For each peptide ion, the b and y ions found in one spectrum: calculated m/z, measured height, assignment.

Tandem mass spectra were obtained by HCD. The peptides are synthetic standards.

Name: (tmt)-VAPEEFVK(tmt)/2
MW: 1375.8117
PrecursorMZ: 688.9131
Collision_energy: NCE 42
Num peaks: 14
329.239 100 b1
376.276 56 y1
400.276 62 b2
475.344 24 y2
497.328 1 b3
622.413 21 y3
626.371 9 b4
751.455 12 y4
755.414 17 b5
880.498 5 y5
902.482 10 b6
977.551 25 y6
1001.551 3 b7
1048.588 13 y7

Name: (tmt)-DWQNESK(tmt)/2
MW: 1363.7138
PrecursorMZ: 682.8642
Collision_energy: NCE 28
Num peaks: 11
345.197 100 b1
376.276 37 y1
463.308 66 y2
531.276 28 b2
592.350 19 y3
659.335 39 b3
706.393 35 y4
773.378 18 b4
834.452 23 y5
902.421 34 b5
1020.531 46 y6

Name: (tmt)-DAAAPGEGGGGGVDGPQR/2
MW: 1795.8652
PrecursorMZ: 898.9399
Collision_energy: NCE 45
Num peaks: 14
175.119 22 y1
303.178 1 y2
345.197 53 b1
400.230 5 y3
416.234 54 b2
457.252 100 y4
487.271 53 b3
558.308 20 b4
572.279 1 y5
712.383 1 b6
841.425 1 b7
899.433 1 y10
956.454 3 y11
1239.571 3 y14

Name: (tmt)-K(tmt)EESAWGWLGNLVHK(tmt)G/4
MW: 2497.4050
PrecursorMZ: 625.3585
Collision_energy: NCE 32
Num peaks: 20
285.682 52 y3²⁺
335.216 14 y4²⁺
391.758 3 y5²⁺
423.260 7 b3²⁺
433.297 31 y2
448.779 3 y6²⁺
477.290 10 y7²⁺
502.295 7 b5²⁺
570.356 100 y3
595.335 17 b6²⁺
623.845 38 b7²⁺
669.424 31 y4
689.379 14 b14³⁺
716.885 55 b8²⁺
773.427 24 b9²⁺
801.938 41 b10²⁺
858.959 86 b11²⁺
915.501 45 b12²⁺
953.573 10 y7
965.035 21 b13²⁺

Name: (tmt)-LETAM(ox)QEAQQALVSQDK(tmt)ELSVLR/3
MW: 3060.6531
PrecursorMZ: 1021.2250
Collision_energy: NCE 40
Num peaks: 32
175.119 57 y1
288.203 12 y2
343.254 53 b1
472.297 67 b2
474.303 20 y4
537.348 62 y7²⁺
573.345 54 b3
587.388 33 y5
594.861 5 y8²⁺
644.382 100 b4
658.890 4 y9²⁺
702.406 17 y10²⁺
716.430 11 y6
751.941 8 y11²⁺
791.417 37 b5
808.483 10 y12²⁺
844.001 8 y13²⁺
908.031 6 y14²⁺
919.476 12 b6
1007.578 7 y16²⁺
1048.518 19 b7
1072.100 4 y17²⁺
1073.688 50 y7
1119.555 18 b8
1136.129 4 y18²⁺
1188.715 15 y8
1316.774 9 y9
1403.806 52 y10
1502.874 23 y11
1615.958 13 y12
1686.995 11 y13
1815.054 4 y14

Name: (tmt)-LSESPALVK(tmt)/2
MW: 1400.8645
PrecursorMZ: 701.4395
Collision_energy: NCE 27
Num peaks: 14
343.254 97 b1
376.276 100 y1
430.286 25 b2
475.344 33 y2
559.329 92 b3
588.428 18 y3
646.361 83 b4
756.518 93 y5
814.451 18 b6
843.550 57 y6
927.535 33 b7
972.593 16 y7
1026.603 43 b8
1059.625 55 y8

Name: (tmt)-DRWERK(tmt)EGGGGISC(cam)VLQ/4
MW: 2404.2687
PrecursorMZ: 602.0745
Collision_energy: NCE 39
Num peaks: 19
147.076 100 y1
251.153 1 b2²⁺
260.160 28 y2
345.197 14 b1
408.714 1 b4²⁺
486.764 1 b5²⁺
486.945 4 b7³⁺
501.298 2 b2
543.967 1 b10³⁺
562.974 22 b11³⁺
600.669 12 b12³⁺
629.679 15 b13³⁺
683.023 5 b14³⁺
716.046 3 b15³⁺
729.915 2 b7²⁺
816.420 2 b4
843.957 3 b11²⁺
944.016 2 b13²⁺
1024.031 1 b14²⁺

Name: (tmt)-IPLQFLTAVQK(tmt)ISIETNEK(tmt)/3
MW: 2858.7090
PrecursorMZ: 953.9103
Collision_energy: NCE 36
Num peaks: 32
343.254 100 b1
376.276 30 y1
440.307 3 b2
505.318 4 y2
553.391 7 b3
619.361 8 y3
681.450 10 b4
720.409 16 y4
760.458 7 y9²⁺
824.488 10 y10²⁺
828.518 7 b5
849.452 15 y5
874.022 8 y11²⁺
906.082 6 b12²⁺
909.540 8 y12²⁺
949.598 7 b13²⁺
960.064 16 y13²⁺
962.536 7 y6
1006.140 3 b14²⁺
1016.606 12 y14²⁺
1042.650 5 b7
1049.568 32 y7
1070.661 4 b15²⁺
1090.141 14 y15²⁺
1113.687 4 b8
1154.170 11 y16²⁺
1162.652 13 y8
1210.712 6 y17²⁺
1212.755 4 b9
1259.238 83 y18²⁺
1519.910 3 y9
1647.968 6 y10

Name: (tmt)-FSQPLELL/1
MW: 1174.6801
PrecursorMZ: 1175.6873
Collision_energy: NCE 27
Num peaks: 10
377.239 15 b1
464.271 14 b2
584.365 16 y5
592.329 100 b3
689.382 4 b4
712.424 3 y6
799.456 1 y7
802.466 21 b5
931.509 60 b6
1044.593 47 b7

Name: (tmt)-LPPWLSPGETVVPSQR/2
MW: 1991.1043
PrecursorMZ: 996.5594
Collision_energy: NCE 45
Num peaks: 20
175.119 76 y1
303.178 15 y2
343.254 100 b1
390.210 5 y3
440.307 18 b2
487.262 90 y4
586.331 26 y5
635.344 2 y12²⁺
685.399 16 y6
723.439 9 b4
786.447 34 y7
915.489 5 y8
923.555 5 b6
972.511 12 y9
1069.564 51 y10
1156.596 25 y11
1269.680 12 y12
1455.759 6 y13
1552.812 4 y14
1649.865 3 y15

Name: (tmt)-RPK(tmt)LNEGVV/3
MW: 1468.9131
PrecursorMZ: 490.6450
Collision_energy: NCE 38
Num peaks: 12
118.086 29 y1
193.639 8 b1²⁺
217.155 8 y2
386.271 7 b1
420.795 2 b3²⁺
477.337 3 b4²⁺
534.358 9 b5²⁺
598.879 30 b6²⁺
627.390 100 b7²⁺
676.924 18 b8²⁺
1084.656 2 y8
1253.773 2 b7

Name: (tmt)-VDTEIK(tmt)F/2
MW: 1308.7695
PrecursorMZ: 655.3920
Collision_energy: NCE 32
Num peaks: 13
166.086 12 y1
329.239 84 b1
444.266 70 b2
491.276 6 y6²⁺
523.344 38 y2
545.313 16 b3
572.853 78 b6²⁺
636.428 39 y3
674.356 58 b4
765.471 12 y4
787.440 40 b5
866.518 78 y5
981.545 100 y6

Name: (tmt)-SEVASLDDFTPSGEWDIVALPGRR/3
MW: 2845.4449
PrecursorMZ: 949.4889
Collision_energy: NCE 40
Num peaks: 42
175.119 43 y1
243.151 11 y4²⁺
299.693 3 y5²⁺
317.202 12 b1
331.220 2 y2
335.211 4 y6²⁺
384.746 6 y7²⁺
388.242 1 y3
441.288 27 y8²⁺
446.245 50 b2
485.294 23 y4
498.801 3 y9²⁺
545.313 47 b3
591.841 7 y10²⁺
598.378 6 y5
616.350 60 b4
669.415 14 y6
684.873 3 y12²⁺
703.382 55 b5
728.389 1 y13²⁺
768.484 9 y7
776.915 17 y14²⁺
816.466 13 b6
827.439 3 y15²⁺
881.568 17 y8
900.973 14 y16²⁺
931.493 36 b7
958.487 7 y17²⁺
996.595 5 y9
1016.000 1 y18²⁺
1046.520 100 b8
1116.058 1 y20²⁺
1151.577 1 y21²⁺
1182.674 5 y10
1193.589 20 b9
1201.111 1 y22²⁺
1294.636 15 b10
1311.717 1 y11
1336.674 1 b23²⁺
1368.738 2 y12
1455.770 2 y13
1552.823 6 y14